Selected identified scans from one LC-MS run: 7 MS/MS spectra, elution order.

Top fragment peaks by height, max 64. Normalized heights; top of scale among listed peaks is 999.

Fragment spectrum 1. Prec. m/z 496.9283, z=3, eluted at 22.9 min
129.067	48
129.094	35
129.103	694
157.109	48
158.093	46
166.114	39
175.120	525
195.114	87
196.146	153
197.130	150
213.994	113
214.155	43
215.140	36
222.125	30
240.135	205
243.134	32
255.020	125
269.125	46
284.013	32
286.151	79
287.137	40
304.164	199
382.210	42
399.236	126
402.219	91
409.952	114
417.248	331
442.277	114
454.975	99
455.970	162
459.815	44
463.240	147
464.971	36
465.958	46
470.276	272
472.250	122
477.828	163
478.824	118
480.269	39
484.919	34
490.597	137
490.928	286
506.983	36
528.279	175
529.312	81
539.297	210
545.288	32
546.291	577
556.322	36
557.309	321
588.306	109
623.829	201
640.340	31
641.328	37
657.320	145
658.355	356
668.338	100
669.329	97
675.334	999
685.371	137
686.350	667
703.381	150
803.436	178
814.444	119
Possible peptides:
1. RQ[Deamidated]IASEKEEIER | high, 99%
Calculated mass: 1487.7580 Da
Protein: RalA-binding protein 1 (RALBP1, Q15311)
Organism: Homo sapiens
Ions assigned: [(157.109, "y1-H2O"), (158.093, "y1-NH3"), (175.120, "y1"), (215.140, "internal Q[Deamidated]I-CO"), (243.134, "internal Q[Deamidated]I"), (269.125, "b2-NH3"), (286.151, "b2"), (287.137, "y2-NH3"), (304.164, "y2"), (382.210, "b3-NH3"), (399.236, "b3"), (402.219, "y6++"), (417.248, "y3"), (442.277, "a4"), (463.240, "b8-H2O++"), (470.276, "b4"), (472.250, "b8++"), (490.928, "prec-H2O+++"), (528.279, "y4-H2O"), (529.312, "a5"), (539.297, "b5-H2O"), (546.291, "y4"), (557.309, "b5"), (657.320, "y5-H2O"), (658.355, "a6"), (668.338, "b6-H2O"), (669.329, "b6-NH3"), (675.334, "y5"), (686.350, "b6"), (803.436, "y6"), (814.444, "b7")]

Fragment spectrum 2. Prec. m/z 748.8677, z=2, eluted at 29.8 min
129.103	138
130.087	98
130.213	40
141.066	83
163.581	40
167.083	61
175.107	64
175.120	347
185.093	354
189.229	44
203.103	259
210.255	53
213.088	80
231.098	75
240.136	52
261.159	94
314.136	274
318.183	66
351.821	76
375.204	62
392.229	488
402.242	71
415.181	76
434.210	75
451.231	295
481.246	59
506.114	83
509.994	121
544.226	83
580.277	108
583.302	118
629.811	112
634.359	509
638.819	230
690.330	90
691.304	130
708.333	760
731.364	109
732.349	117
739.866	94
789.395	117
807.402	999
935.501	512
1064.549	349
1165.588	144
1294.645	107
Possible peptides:
1. TTETEKVQEFQ[Deamidated]R | high, 99%
Calculated mass: 1495.7155 Da
Protein: RalA-binding protein 1 (RALBP1, Q15311)
Organism: Homo sapiens
Ions assigned: [(175.107, "a2"), (175.120, "y1"), (185.093, "b2-H2O"), (203.103, "b2"), (213.088, "internal TE-H2O"), (231.098, "internal TE"), (314.136, "b3-H2O"), (415.181, "b4-H2O"), (434.210, "y3-NH3"), (451.231, "y3"), (544.226, "b5-H2O"), (580.277, "y4"), (583.302, "y9++"), (638.819, "y10-H2O++"), (690.330, "b6"), (691.304, "y5-NH3"), (708.333, "y5"), (739.866, "prec-H2O++"), (789.395, "b7"), (807.402, "y6"), (935.501, "y7"), (1064.549, "y8"), (1165.588, "y9"), (1294.645, "y10")]

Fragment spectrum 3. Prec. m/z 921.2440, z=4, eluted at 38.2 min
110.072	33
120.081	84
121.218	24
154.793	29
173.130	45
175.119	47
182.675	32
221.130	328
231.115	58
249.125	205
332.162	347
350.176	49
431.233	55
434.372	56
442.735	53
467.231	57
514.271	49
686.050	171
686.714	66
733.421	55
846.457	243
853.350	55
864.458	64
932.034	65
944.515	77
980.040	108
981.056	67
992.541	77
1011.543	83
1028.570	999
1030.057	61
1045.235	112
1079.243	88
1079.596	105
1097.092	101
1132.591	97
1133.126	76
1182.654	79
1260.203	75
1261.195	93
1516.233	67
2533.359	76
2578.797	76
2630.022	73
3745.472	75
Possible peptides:
1. TFTVTTGQQQAGVVAHPPAVPPRPQPSQAPGPAVHR | fairly high, 90%
Calculated mass: 3680.9288 Da
Protein: RalBP1-associated Eps domain-containing protein 1 (REPS1, Q96D71)
Organism: Homo sapiens
Ions assigned: [(110.072, "Imm-H"), (120.081, "Imm-F"), (175.119, "y1"), (221.130, "a2"), (231.115, "b2-H2O"), (249.125, "b2"), (332.162, "b3-H2O"), (350.176, "b3"), (431.233, "b4-H2O"), (686.050, "y20+++"), (733.421, "y7"), (846.457, "y16++"), (980.040, "y19++"), (1028.570, "y20++"), (1097.092, "y21++"), (1132.591, "y22++"), (1260.203, "y25++")]

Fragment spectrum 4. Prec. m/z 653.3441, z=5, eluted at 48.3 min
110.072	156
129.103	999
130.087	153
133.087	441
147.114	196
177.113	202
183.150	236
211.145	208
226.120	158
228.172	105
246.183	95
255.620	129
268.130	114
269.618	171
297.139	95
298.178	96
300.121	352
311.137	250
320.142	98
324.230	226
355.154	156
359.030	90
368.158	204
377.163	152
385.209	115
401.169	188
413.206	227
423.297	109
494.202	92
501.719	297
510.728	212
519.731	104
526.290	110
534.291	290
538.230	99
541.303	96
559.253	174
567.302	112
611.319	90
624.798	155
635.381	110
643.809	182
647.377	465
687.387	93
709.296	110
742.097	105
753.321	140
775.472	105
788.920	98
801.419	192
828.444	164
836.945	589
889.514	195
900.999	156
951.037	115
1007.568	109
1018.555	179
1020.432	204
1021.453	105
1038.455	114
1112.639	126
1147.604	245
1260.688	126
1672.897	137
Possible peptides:
1. [Acetyl]-TGSDHTNPTSPLLVKPSDLLEENKINSSVK | fairly high, 90%
Calculated mass: 3261.6729 Da
Protein: RalBP1-associated Eps domain-containing protein 1 (REPS1, Q96D71)
Organism: Homo sapiens
Ions assigned: [(110.072, "Imm-H"), (129.103, "y1-H2O"), (130.087, "y1-NH3"), (147.114, "y1"), (228.172, "y2-H2O"), (246.183, "y2"), (298.178, "internal SPL"), (300.121, "internal PSD"), (324.230, "internal PLL"), (413.206, "internal PSDL"), (423.297, "internal PLLV"), (526.290, "internal PSDLL"), (534.291, "y5"), (647.377, "y6"), (687.387, "y12++"), (775.472, "y7"), (836.945, "y15++"), (889.514, "y8"), (900.999, "y16++"), (1018.555, "y9"), (1147.604, "y10"), (1260.688, "y11"), (1672.897, "y15")]

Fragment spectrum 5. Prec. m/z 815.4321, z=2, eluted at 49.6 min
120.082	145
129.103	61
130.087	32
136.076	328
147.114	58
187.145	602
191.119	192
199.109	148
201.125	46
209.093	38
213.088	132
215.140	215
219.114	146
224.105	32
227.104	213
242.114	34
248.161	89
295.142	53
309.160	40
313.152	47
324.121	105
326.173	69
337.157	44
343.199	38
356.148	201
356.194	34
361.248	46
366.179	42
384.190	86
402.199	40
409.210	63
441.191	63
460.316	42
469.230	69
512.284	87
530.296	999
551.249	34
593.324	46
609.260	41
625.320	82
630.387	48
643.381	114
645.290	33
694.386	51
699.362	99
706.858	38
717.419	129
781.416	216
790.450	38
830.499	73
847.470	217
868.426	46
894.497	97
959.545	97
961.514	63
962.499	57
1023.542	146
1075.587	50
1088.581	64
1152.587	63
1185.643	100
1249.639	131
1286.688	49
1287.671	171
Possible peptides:
1. TIQPDLN[Deamidated]GFIPGSAAK | high, 99%
Calculated mass: 1628.8410 Da
Protein: RalBP1-associated Eps domain-containing protein 1 (REPS1, Q96D71)
Organism: Homo sapiens
Ions assigned: [(120.082, "Imm-F"), (129.103, "y1-H2O"), (130.087, "y1-NH3"), (147.114, "y1"), (187.145, "a2"), (201.125, "y2-NH3"), (213.088, "internal PD"), (215.140, "b2"), (224.105, "internal PGS-H2O"), (242.114, "internal PGS"), (313.152, "internal PGSA"), (326.173, "b3-NH3"), (343.199, "b3"), (384.190, "internal PGSAA"), (512.284, "y6-H2O"), (530.296, "y6"), (643.381, "y7"), (645.290, "internal PDLN[Deamidated]GF"), (699.362, "y14-H2O++"), (790.450, "y8"), (847.470, "y9"), (962.499, "y10"), (1075.587, "y11"), (1287.671, "y13")]

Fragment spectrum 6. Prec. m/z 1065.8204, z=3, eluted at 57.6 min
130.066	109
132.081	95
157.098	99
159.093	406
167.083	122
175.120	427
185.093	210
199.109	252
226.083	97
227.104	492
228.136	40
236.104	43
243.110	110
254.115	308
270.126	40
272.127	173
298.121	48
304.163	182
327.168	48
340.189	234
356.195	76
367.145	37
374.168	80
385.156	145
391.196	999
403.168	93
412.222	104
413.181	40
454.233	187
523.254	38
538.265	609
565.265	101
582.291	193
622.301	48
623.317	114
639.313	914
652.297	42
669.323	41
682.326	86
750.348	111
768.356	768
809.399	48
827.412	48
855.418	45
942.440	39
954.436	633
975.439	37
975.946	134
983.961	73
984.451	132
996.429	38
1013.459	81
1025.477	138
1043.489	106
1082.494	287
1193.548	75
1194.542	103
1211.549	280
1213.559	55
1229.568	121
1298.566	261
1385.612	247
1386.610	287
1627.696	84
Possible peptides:
1. SPSMPSLNQTWPELNQSSEQWETFSER | high, 99%
Calculated mass: 3194.4251 Da
Protein: RalBP1-associated Eps domain-containing protein 1 (REPS1, Q96D71)
Organism: Homo sapiens
Ions assigned: [(157.098, "a2"), (159.093, "Imm-W"), (167.083, "b2-H2O"), (175.120, "y1"), (185.093, "b2"), (199.109, "internal PE-CO"), (227.104, "internal PE"), (228.136, "internal LN"), (243.110, "internal NQ"), (254.115, "b3-H2O"), (272.127, "b3"), (304.163, "y2"), (340.189, "internal PEL"), (356.195, "internal LNQ"), (374.168, "y3-NH3"), (385.156, "b4-H2O"), (391.196, "y3"), (403.168, "b4"), (412.222, "internal PSLN"), (413.181, "internal WPE"), (454.233, "internal PELN"), (538.265, "y4"), (582.291, "internal PELNQ"), (639.313, "y5"), (669.323, "internal PELNQS"), (682.326, "b7-H2O"), (750.348, "y6-H2O"), (768.356, "y6"), (942.440, "b9"), (954.436, "y7"), (975.439, "y16-NH3++"), (1025.477, "b10-H2O"), (1043.489, "b10"), (1082.494, "y8"), (1211.549, "y9"), (1229.568, "b11"), (1298.566, "y10"), (1385.612, "y11"), (1386.610, "y11 isotope"), (1627.696, "y13")]

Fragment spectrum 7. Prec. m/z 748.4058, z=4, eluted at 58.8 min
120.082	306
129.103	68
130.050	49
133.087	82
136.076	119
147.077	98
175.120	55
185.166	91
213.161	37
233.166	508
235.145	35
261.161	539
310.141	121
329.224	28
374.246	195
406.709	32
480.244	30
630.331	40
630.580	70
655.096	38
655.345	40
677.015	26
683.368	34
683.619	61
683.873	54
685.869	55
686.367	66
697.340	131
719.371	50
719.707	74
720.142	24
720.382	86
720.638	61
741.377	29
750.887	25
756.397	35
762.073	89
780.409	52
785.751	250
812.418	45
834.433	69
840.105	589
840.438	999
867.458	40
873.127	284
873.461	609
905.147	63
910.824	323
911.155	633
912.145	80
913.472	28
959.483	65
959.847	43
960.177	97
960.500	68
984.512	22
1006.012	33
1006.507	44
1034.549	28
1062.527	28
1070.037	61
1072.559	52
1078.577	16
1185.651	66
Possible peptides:
1. LFLVYAKQWWREYLQIRPSHNSR | fairly high, 90%
Calculated mass: 2989.5827 Da
Protein: Centrosomal protein of 76 kDa (CEP76, Q8TAP6)
Organism: Homo sapiens
Ions assigned: [(120.082, "Imm-F"), (136.076, "Imm-Y"), (175.120, "y1"), (185.166, "internal LV-CO"), (213.161, "internal LV"), (233.166, "a2"), (261.161, "b2"), (374.246, "b3"), (655.096, "y20++++"), (655.345, "y20++++ isotope"), (683.368, "y21++++"), (683.619, "y21++++ isotope"), (683.873, "y21++++ 2nd isotope"), (685.869, "y11++"), (686.367, "y11++ isotope"), (697.340, "y6"), (719.371, "y16+++"), (719.707, "y16+++ isotope"), (762.073, "y17+++"), (785.751, "y18+++"), (840.105, "y19+++"), (840.438, "y19+++ isotope"), (873.127, "y20+++"), (873.461, "y20+++ isotope"), (910.824, "y21+++"), (911.155, "y21+++ isotope"), (959.847, "y22+++"), (960.177, "y22+++ isotope"), (1006.012, "y15-NH3++"), (1006.507, "y15-NH3++ isotope"), (1070.037, "y16-NH3++")]

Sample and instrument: This one is from Homo sapiens. Digested with trypsin. The technique used to fragment the peptides was HCD.